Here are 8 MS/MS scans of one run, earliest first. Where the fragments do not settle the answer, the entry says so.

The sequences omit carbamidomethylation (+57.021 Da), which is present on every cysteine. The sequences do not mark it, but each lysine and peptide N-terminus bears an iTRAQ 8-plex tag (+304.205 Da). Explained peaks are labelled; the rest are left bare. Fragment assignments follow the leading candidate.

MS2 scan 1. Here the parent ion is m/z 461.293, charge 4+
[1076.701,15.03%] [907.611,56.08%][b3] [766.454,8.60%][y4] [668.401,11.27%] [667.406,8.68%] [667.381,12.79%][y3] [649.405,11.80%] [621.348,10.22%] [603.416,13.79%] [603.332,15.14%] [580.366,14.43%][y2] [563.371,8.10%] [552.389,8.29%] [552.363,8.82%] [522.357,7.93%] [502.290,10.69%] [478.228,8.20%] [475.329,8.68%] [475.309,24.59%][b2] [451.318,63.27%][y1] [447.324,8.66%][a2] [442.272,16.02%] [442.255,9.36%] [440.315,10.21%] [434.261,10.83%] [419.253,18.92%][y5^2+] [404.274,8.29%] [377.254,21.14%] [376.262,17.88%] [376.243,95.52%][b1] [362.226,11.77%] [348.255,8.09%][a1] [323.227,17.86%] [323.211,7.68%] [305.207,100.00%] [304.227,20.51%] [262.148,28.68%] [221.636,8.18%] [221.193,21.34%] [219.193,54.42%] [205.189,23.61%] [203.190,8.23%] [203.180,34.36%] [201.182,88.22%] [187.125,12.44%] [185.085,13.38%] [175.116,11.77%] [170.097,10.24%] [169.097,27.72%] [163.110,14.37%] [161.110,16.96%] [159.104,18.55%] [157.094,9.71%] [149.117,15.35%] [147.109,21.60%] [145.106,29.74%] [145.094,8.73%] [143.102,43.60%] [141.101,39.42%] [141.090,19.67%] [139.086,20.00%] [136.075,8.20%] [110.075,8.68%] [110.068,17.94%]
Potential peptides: {"AVKPAVSEK via the M+1 peak": "firm"}
Calculated monoisotopic mass: 1840.1550 Da

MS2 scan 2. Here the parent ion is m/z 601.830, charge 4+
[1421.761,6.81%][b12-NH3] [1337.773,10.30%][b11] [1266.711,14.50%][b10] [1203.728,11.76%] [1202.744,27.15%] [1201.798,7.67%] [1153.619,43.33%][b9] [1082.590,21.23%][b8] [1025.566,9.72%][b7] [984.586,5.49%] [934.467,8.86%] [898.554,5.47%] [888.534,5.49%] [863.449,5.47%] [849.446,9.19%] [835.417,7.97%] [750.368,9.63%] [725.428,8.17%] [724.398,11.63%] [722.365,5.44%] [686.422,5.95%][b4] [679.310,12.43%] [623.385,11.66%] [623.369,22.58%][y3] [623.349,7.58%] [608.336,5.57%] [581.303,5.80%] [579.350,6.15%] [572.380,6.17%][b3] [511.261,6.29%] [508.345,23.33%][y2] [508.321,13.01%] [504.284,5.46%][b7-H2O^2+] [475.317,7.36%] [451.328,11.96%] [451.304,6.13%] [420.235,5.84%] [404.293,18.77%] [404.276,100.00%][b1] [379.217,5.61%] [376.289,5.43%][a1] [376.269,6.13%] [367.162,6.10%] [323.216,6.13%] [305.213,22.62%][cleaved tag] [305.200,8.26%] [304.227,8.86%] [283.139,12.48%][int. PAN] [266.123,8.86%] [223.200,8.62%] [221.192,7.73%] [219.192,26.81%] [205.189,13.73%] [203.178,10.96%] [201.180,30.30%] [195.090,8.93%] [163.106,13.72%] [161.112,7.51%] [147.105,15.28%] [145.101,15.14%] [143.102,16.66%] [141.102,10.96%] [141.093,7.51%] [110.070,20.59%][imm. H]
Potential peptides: {"VPANTTHGAIATNQTN(+0.98)GK": "good"}
Calculated monoisotopic mass: 2403.2968 Da

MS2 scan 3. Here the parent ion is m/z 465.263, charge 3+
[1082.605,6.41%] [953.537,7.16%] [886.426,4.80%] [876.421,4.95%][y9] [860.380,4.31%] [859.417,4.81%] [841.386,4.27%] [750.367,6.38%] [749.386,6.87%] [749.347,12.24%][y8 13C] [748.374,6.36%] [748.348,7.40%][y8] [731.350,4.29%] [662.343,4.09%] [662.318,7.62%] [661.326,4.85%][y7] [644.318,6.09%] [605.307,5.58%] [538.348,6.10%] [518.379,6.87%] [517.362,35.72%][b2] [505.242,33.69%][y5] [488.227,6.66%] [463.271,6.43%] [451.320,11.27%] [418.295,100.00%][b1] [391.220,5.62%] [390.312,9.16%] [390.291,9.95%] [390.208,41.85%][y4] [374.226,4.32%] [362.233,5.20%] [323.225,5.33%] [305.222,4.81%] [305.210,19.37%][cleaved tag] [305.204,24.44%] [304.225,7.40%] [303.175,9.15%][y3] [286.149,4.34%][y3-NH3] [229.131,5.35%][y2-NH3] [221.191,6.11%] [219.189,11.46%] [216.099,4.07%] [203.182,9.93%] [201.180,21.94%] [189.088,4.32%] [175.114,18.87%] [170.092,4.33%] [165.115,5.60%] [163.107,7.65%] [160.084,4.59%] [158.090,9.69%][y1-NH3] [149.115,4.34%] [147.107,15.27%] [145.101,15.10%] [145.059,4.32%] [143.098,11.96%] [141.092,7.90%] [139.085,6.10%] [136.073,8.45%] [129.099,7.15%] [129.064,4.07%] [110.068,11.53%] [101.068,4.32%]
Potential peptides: {"LVQSGVDSGAR via the M+1 peak": "firm"}
Calculated monoisotopic mass: 1391.7675 Da

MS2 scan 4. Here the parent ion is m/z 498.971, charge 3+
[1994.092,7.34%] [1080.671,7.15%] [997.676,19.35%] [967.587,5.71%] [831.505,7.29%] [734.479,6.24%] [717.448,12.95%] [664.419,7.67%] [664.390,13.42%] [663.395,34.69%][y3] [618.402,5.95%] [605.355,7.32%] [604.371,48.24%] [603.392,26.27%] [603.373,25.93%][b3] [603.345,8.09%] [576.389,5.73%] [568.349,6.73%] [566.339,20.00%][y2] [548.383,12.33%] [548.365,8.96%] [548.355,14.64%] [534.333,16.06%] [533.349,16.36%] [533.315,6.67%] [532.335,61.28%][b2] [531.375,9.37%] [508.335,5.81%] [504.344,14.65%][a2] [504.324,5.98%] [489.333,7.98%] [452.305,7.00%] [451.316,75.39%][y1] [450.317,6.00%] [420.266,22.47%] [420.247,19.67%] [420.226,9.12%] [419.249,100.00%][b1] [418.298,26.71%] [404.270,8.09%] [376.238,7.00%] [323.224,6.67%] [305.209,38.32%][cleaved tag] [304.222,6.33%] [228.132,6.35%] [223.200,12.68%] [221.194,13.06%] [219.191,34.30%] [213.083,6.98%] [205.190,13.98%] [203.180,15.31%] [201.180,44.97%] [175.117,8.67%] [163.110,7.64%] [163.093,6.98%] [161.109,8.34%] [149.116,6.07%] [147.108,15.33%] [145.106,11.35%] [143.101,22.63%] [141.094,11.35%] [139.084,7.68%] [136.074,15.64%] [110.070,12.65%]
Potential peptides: {"NIALNPDK via the M+2 peak": "good"}
Calculated monoisotopic mass: 1491.8871 Da; Protein's organism: Arachis hypogaea

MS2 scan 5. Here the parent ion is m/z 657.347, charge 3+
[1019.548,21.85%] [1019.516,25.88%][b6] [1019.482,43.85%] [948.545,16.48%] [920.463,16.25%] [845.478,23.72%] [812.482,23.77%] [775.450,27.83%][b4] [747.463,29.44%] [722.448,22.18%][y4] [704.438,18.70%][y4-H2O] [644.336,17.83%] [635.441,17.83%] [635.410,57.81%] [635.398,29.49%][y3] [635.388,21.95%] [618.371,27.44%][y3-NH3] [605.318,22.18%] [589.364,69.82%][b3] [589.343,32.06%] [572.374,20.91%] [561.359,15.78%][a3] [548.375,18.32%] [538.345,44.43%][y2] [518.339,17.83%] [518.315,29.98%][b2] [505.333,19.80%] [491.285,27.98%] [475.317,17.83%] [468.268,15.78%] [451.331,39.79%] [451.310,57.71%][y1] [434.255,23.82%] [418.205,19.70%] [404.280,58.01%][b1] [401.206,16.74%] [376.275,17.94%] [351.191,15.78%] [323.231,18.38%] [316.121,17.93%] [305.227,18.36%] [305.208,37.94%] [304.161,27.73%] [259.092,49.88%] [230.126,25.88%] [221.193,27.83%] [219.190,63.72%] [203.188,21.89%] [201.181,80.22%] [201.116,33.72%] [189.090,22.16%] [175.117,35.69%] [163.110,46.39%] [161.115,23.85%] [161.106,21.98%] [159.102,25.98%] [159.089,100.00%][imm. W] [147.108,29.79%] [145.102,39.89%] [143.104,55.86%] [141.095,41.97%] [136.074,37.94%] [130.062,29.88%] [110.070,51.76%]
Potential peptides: {"VNAWEDPMSPSK via the M+1 peak": "firm"}
Calculated monoisotopic mass: 1968.0236 Da; Protein's organism: Arachis hypogaea

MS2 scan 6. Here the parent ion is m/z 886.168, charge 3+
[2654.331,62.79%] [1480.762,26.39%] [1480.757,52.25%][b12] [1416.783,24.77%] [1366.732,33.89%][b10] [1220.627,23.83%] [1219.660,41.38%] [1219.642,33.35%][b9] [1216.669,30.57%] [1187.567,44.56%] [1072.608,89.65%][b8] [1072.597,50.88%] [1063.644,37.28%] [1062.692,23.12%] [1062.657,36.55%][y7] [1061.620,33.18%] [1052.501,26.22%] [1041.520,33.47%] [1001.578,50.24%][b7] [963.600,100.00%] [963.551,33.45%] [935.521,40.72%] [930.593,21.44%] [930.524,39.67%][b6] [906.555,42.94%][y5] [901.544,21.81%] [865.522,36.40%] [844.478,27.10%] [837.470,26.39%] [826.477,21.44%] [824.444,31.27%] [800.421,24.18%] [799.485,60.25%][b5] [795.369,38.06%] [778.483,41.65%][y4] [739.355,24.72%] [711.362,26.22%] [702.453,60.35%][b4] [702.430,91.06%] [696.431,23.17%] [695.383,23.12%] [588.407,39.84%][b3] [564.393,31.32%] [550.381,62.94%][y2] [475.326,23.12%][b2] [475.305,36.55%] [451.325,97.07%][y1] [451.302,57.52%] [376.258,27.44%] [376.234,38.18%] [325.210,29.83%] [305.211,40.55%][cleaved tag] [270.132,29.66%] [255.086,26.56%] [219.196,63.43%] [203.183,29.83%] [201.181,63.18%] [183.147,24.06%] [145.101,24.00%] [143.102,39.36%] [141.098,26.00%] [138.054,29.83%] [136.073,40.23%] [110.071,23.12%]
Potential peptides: {"AVLNPMAAM(+15.99)FGGIVGQEVVK via the M+1 peak": "firm"}
Calculated monoisotopic mass: 2654.4749 Da

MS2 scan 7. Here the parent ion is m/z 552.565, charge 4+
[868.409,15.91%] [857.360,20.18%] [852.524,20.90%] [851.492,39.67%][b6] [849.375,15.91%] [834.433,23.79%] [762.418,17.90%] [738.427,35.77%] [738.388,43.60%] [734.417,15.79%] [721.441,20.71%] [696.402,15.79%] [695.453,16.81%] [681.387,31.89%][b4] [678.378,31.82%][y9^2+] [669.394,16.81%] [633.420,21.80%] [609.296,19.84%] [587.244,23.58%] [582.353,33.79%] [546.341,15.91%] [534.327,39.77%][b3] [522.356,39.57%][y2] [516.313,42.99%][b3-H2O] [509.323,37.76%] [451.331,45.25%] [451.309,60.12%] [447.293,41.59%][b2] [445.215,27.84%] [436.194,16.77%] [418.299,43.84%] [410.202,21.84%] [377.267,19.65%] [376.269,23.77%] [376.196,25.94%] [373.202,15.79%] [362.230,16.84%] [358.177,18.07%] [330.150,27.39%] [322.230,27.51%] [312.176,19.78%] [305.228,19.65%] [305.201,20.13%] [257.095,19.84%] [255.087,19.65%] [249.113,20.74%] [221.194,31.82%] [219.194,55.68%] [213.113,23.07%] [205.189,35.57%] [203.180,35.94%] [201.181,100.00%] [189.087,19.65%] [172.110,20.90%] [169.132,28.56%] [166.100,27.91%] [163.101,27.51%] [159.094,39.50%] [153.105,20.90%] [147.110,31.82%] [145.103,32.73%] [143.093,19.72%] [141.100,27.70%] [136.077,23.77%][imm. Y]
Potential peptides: {"AASFGIPPYSLFEAK via the M+1 peak": "tentative"}

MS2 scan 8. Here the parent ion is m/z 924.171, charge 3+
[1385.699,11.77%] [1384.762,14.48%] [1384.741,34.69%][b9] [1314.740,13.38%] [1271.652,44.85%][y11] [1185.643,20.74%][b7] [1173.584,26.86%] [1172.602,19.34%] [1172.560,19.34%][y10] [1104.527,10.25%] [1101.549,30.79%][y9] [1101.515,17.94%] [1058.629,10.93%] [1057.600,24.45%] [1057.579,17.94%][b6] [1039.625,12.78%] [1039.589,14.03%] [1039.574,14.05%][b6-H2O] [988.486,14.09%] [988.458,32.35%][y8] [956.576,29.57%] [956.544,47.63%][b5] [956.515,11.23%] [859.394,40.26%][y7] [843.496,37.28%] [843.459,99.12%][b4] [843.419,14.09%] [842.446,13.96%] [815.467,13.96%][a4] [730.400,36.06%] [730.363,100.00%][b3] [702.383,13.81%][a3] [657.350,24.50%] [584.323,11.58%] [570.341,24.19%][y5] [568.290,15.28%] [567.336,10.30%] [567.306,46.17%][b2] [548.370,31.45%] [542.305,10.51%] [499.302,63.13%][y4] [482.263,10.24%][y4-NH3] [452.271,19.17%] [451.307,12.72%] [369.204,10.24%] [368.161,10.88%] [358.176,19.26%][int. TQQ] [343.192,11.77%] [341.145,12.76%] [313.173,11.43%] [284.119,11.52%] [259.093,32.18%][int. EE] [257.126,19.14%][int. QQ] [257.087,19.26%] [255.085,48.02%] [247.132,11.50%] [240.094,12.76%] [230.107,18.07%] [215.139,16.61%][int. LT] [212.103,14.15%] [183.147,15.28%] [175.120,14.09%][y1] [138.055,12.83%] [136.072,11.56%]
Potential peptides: {"FDYILTQQALVALEECAPINR via the M+2 peak": "firm"}
Calculated monoisotopic mass: 2767.4522 Da; Protein's organism: Arachis hypogaea

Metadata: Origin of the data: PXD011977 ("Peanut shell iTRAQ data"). organism=Arachis hypogaea. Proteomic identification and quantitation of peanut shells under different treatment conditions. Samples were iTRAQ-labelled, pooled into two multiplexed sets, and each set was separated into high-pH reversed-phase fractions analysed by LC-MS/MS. Experimental condition: run type: fraction series; material: shell; extract: high-pH reversed-phase peptide fraction; itraq channels: mixed treatment conditions. Cleaved with trypsin. Instrument of acquisition: TripleTOF 5600.